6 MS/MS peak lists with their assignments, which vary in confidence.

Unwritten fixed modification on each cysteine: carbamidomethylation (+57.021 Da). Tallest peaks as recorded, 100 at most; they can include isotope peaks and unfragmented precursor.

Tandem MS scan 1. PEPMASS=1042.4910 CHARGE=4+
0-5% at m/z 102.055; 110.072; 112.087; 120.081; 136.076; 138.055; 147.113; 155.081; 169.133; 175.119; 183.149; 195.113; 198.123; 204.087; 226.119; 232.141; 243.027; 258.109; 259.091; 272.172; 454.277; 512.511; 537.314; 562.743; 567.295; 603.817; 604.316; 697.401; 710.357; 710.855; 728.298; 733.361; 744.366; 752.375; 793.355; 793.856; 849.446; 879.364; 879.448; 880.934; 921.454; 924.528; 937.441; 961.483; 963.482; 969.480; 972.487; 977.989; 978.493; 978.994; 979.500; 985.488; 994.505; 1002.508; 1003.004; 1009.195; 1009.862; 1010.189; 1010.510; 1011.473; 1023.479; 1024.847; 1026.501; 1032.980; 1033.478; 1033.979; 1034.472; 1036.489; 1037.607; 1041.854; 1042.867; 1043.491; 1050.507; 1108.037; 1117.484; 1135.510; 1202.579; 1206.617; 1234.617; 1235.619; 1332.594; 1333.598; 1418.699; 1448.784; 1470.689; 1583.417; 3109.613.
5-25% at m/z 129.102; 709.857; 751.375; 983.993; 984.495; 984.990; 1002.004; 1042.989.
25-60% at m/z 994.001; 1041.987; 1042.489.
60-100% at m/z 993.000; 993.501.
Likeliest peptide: unassigned

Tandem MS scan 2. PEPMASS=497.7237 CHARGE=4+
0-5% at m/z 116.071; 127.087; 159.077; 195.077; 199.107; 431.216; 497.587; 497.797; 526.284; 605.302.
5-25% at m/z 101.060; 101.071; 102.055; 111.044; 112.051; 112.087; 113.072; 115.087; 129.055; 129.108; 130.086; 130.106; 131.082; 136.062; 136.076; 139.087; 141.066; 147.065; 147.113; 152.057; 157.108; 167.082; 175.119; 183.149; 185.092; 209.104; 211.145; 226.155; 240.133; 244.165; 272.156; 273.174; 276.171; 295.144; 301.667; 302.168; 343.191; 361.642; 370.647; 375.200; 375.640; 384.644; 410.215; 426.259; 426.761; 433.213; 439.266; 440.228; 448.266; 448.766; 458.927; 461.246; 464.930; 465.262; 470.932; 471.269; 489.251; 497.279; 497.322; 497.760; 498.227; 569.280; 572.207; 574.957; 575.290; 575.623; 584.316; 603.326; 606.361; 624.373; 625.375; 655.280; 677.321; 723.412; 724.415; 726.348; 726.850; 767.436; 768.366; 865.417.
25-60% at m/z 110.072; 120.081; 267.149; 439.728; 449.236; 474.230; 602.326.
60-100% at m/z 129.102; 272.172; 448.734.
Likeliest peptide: unidentified

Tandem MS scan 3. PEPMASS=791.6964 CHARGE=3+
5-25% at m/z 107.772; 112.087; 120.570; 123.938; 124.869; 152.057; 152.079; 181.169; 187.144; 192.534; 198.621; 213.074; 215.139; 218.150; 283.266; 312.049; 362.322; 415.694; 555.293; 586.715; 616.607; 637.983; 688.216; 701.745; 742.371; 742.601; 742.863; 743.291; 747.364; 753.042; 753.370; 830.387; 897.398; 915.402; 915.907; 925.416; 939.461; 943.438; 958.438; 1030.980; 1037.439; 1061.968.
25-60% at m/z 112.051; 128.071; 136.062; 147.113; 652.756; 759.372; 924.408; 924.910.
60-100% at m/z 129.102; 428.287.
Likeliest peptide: none found

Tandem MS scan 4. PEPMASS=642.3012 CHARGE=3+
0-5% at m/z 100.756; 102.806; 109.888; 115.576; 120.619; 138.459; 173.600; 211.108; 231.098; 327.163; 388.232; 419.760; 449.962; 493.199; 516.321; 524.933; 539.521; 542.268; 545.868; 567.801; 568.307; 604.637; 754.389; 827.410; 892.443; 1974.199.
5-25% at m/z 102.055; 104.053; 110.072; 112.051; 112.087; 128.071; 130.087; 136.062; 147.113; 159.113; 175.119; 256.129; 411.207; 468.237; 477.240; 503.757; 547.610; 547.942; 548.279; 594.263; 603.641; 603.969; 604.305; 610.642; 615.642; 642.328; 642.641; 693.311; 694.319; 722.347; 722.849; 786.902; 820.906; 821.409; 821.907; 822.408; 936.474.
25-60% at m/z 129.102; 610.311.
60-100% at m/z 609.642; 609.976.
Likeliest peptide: SVS[Phospho]KEREHAKSESSQR, 0.85 or S[Phospho]VSKEREHAKSESSQR, 0.10
Bonds covered: 6 of 15
Protein: Serine/arginine-rich splicing factor 4 (SRSF4, Q08170)
Peak identities for the first candidate: 102.055: Imm-E, 110.072: Imm-H, 112.087: Imm-R-NH3, 159.113: a2, 175.119: y1, 256.129: b3-H3PO4, 411.207: y7²⁺, 468.237: b8-H3PO4²⁺, 477.240: y4, 503.757: b9-H3PO4²⁺, 567.801: b10-H3PO4²⁺, 568.307: b10-H3PO4²⁺ 13C, 609.642: precursor-H3PO4³⁺, 609.976: precursor-H3PO4³⁺ 13C, 610.311: precursor-H3PO4³⁺ 13C2, 610.642: precursor-H3PO4³⁺ 13C3, 693.311: y6, 694.319: y6 13C, 722.347: y12²⁺, 722.849: y12²⁺ 13C, 820.906: y14-H3PO4²⁺, 821.409: y7, 822.408: y7 13C, 892.443: y8

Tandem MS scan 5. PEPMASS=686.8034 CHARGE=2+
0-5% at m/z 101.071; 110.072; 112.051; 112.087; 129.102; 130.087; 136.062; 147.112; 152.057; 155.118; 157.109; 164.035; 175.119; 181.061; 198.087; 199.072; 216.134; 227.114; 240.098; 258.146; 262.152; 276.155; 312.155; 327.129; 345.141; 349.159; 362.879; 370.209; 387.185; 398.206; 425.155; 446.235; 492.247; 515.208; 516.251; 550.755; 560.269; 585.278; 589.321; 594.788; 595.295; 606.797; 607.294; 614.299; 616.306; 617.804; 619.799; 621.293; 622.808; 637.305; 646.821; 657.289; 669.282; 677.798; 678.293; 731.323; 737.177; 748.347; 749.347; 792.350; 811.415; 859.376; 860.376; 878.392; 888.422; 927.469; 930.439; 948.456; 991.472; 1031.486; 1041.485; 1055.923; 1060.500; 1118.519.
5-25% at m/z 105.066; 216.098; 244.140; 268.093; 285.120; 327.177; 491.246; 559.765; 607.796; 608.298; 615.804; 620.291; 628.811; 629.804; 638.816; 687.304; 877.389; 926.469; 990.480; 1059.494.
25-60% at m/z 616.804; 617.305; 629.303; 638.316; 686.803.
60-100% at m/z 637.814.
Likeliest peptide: unknown

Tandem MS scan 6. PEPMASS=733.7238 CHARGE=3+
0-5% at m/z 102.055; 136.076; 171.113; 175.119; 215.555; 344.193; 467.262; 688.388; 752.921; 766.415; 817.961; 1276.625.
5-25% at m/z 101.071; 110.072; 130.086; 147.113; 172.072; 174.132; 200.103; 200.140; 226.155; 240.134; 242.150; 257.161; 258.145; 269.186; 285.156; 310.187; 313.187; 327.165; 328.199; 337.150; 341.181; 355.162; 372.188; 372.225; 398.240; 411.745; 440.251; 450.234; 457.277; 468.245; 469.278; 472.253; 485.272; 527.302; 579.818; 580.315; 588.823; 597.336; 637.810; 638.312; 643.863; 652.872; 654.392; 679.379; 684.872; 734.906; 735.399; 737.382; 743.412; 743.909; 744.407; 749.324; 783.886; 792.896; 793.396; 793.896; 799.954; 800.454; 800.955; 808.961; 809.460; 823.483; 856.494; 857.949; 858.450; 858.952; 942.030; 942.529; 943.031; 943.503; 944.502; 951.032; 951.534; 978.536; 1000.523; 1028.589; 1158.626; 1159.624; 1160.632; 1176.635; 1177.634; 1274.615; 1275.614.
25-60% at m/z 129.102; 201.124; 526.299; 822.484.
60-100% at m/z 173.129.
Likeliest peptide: SLGNILQAKPTSS[Phospho]PAKGPPQK, 0.80 or SLGNILQAKPTS[Phospho]SPAKGPPQK, 0.15
Protein: Treacle protein (TCOF1, Q13428)
Peak identities for the first candidate: 101.071: Imm-Q, 129.102: y1-H2O, 130.086: y1-NH3, 147.113: y1, 171.113: internal LG, 172.072: internal GN, 173.129: a2, 174.132: a2 13C, 200.103: internal QA, 200.140: internal AK, 201.124: b2, 226.155: internal KP, 240.134: b3-H2O, 242.150: internal LQ, 257.161: y2-H2O, 258.145: b3, 285.156: internal LGN, 313.187: internal LQA, 328.199: internal QAK, 344.193: a4, 355.162: b4-NH3, 372.188: b4, 372.225: y3, 398.240: internal LGNI, 411.745: y8²⁺, 457.277: a5, 467.262: b5-H2O, 468.245: b5-NH3, 469.278: y4, 485.272: b5, 526.299: y5, 527.302: y5 13C, 588.823: y12-H3PO4²⁺, 597.336: b12-NH3²⁺, 637.810: y12²⁺, 638.312: y12²⁺ 13C, 652.872: y13-H3PO4²⁺, 654.392: y6, 688.388: y14-H3PO4²⁺, 737.382: y14²⁺, 792.896: y15-NH3²⁺, 793.396: y15-NH3²⁺ 13C, 793.896: y15-NH3²⁺ 13C2, 808.961: y16-H3PO4²⁺, 809.460: y16-H3PO4²⁺ 13C, 822.484: y8, 823.483: y8 13C, 857.949: y16²⁺, 858.450: y16²⁺ 13C, 858.952: y16²⁺ 13C2, 951.032: y19-H3PO4²⁺, 951.534: y19-H3PO4²⁺ 13C, 978.536: y10-H3PO4, 1176.635: y12-H3PO4, 1177.634: y12-H3PO4 13C, 1274.615: y12, 1275.614: y12 13C, 1276.625: y12 13C2

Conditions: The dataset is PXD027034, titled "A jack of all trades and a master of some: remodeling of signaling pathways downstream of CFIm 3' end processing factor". The sample originates from Homo sapiens. The study examines the signalling pathways downstream of the mammalian 3' end processing factor CFIm. Human cell lines with siRNA knockdown or stable overexpression of CFIm25 (NUDT21) or CFIm68 (CPSF6) were profiled by multi-omics, including TMT-labelled proteome and phosphoproteome analysis. These runs are phosphopeptide-enriched TMT pools that each combine several conditions. Urea lysis, reduction and alkylation, Lys-C/trypsin digestion, C18 desalting, TMT 6-plex labelling, IMAC phosphopeptide enrichment; nano-LC C18 90 min gradient, Q Exactive HF, top-10 data-dependent acquisition. The measurements were made on Q Exactive HF.